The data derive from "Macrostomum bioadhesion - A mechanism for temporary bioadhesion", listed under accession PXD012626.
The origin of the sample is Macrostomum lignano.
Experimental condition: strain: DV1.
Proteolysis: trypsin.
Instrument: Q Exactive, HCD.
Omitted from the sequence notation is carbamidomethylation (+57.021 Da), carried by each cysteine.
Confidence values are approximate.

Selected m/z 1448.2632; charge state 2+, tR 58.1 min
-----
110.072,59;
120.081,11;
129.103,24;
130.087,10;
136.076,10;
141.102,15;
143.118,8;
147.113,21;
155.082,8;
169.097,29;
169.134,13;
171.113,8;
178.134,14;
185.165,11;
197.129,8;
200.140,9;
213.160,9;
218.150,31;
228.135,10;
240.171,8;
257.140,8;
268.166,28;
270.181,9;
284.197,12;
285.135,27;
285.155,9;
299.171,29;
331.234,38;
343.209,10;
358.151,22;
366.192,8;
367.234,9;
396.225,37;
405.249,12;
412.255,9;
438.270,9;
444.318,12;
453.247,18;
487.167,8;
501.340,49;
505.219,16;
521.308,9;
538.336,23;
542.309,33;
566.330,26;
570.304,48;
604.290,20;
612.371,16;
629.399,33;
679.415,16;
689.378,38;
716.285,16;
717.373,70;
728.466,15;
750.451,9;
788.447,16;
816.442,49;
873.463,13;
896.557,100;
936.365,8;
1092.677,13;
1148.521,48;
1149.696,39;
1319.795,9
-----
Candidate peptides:
1) LVGYHFVGCDPSIMGIGPVPAVQGLLAK	99%
Mass error: -2.4 ppm; Matched intensity: 88%; Observed mass: 2894.512 Da; Order taken from the database: L1-V2, Y4-H5, C9-D10, P11-M14, G15-I16, P18-V19, P20-A21
Ions assigned: {"147.113": "y1", "218.150": "y2", "331.234": "y3", "444.318": "y4", "501.340": "y5", "629.399": "y6", "728.466": "y7", "896.557": "y9", "1092.677": "y11", "1149.696": "y12", "1319.795": "y14", "213.160": "b2", "270.181": "b3", "570.304": "b5", "717.373": "b6", "816.442": "b7", "873.463": "b8", "1148.521": "b10", "129.103": "y1-H2O", "130.087": "y1-NH3", "200.140": "y2-H2O", "612.371": "y6-NH3", "185.165": "a2", "542.309": "a5", "689.378": "a6", "788.447": "a7", "141.102": "int. PA-CO", "143.118": "int. GI-CO", "155.082": "int. GP", "169.097": "int. PA", "169.134": "int. PV-CO", "171.113": "int. GI", "197.129": "int. PV", "228.135": "int. VQ", "257.140": "int. HF-CO", "268.166": "int. IGP", "284.197": "int. GLL", "285.135": "int. HF", "285.155": "int. VQG", "299.171": "int. AVQ", "358.151": "int. GYH", "367.234": "int. IGPV", "396.225": "int. PAVQ", "412.255": "int. QGLL", "453.247": "int. PAVQG", "505.219": "int. GYHF", "566.330": "int. PAVQGL", "110.072": "imm(H)", "120.081": "imm(F)", "136.076": "imm(Y)"}